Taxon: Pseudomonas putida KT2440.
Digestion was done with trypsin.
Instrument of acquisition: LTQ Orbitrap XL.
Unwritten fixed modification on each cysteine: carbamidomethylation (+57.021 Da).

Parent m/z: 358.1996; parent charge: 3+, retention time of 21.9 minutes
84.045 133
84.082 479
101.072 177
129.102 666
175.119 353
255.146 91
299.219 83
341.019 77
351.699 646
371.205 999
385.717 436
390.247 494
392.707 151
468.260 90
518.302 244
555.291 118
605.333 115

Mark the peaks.
84.045: Q-NH3 immonium; 84.082: K-NH3 immonium; 101.072: Q immonium; 175.119: y1; 351.699: y6++; 371.205: b3; 390.247: y3; 468.260: b4; 518.302: y4; 555.291: b5; 605.333: y5

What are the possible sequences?
* VRDPSQSKR | confident, 99%

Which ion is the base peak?
Ion b3 is the peak at m/z 371.205: the first 3 residues (VRD), charge 1+.

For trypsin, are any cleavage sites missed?
Cleavage did not occur after R2 and K8; the total is 2.

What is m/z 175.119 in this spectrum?
m/z 175.119 is identified as y1, representing the last residue (R), charge 1+.